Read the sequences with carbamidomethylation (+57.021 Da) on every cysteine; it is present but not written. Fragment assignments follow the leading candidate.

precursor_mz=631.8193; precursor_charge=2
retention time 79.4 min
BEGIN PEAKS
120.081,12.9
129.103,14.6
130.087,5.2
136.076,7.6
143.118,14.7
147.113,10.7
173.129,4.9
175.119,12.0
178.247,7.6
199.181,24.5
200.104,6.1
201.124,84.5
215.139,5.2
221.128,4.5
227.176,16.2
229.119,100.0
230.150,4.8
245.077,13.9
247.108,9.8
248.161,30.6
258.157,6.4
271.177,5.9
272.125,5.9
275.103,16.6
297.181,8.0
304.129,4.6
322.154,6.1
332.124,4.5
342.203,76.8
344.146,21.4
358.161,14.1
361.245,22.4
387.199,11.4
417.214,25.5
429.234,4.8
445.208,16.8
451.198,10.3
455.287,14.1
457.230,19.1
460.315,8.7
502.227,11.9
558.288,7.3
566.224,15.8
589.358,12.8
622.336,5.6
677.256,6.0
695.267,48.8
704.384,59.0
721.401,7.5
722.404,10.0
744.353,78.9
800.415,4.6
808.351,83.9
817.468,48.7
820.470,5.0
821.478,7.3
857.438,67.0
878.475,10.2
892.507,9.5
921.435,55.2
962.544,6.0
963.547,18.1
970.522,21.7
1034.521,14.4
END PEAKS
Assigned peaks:
175.12	y1
322.15	y2
451.20	y3
566.22	y4
695.27	y5
808.35	y6
921.44	y7
1034.52	y8
229.12	b2
342.20	b3
455.29	b4
258.16	y2-CH4SO
387.20	y3-CH4SO
502.23	y4-CH4SO
677.26	y5-H2O
744.35	y6-CH4SO
857.44	y7-CH4SO
970.52	y8-CH4SO
201.12	a2
199.18	LL-CO internal
227.18	LL internal
245.08	ED internal
358.16	LED internal
Top candidate: DLLLLEDEM[+15.9949]R
Probability: 0.99
Calculated monoisotopic mass: 1261.6224 Da
Explained intensity: 61%
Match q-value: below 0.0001
Precursor neutral mass: 1261.624 Da
Order not fixed by the main ion series: D1-L2
Probably mixed in: AAGVAAVVAASFAR, charge 2, m/z 630.86; its peaks: b3 200.10, y6 622.34, y7 721.40, y8 820.47, y10 962.54

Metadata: Source species: Moorella thermoacetica ATCC 39073. Conditions of this sample: strain: ATCC 39073. Digestion enzyme: trypsin. Measured on Orbitrap Fusion Lumos (HCD).